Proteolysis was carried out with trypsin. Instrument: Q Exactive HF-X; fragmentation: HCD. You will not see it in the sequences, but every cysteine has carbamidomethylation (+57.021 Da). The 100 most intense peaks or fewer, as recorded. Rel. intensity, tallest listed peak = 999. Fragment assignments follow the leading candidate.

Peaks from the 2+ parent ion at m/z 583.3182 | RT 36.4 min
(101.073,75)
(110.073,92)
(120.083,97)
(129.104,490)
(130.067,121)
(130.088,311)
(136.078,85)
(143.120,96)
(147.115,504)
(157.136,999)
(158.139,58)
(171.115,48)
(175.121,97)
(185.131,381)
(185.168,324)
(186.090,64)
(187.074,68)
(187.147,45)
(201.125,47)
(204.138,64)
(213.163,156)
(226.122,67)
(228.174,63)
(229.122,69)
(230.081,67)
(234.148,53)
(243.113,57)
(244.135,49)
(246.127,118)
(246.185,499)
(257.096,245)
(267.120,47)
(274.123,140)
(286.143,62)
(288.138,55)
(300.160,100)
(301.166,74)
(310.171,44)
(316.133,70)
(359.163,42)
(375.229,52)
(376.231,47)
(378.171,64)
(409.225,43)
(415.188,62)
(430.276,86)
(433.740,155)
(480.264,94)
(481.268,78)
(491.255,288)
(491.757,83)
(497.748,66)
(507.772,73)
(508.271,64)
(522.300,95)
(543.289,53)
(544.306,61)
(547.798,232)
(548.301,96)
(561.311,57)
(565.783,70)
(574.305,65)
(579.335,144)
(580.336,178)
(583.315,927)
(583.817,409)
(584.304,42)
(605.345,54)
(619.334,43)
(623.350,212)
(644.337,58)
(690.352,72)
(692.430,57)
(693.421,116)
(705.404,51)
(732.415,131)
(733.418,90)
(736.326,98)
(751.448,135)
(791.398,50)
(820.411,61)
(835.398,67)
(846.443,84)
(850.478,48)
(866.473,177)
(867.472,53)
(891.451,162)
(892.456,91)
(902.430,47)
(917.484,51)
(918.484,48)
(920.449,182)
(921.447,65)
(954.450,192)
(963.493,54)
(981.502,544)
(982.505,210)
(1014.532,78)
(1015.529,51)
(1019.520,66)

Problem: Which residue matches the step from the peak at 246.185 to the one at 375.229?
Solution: The two peaks differ by 129.044; this matches glutamate (E), residue mass 129.043.

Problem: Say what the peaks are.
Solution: 147.115 is y1 +K, 246.185 is y2 +V, 375.229 is y3 +E, 522.300 is y4 +F, 623.350 is y5 +T, 751.448 is y6 +K, 866.473 is y7 +D, 433.740 is y7^2+, 981.502 is y8 +D, 491.255 is y8^2+, 547.798 is y9^2+ +L, 185.131 is b2 +AL, 300.160 is b3 +D, 415.188 is b4 +D, 543.289 is b5 +K, 644.337 is b6 +T, 791.398 is b7 +F, 920.449 is b8 +E, 1019.520 is b9 +V, 129.104 is y1-H2O, 130.088 is y1-NH3, 228.174 is y2-H2O, 963.493 is y8-H2O, 902.430 is b8-H2O, 157.136 is a2, 892.456 is a8, 583.315 is precursor^2+, 201.125 is int. LD-CO, 229.122 is int. LD, 359.163 is int. DDK, 378.171 is int. TFE, 120.083 is imm. F, 158.139 is a2 13C, 491.757 is y8^2+ 13C, 548.301 is y9^2+ 13C, 583.817 is precursor^2+ 13C, 867.472 is y7 13C, 921.447 is b8 13C, 982.505 is y8 13C

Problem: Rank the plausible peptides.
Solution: ALDDKTFEVK (confident, 99%)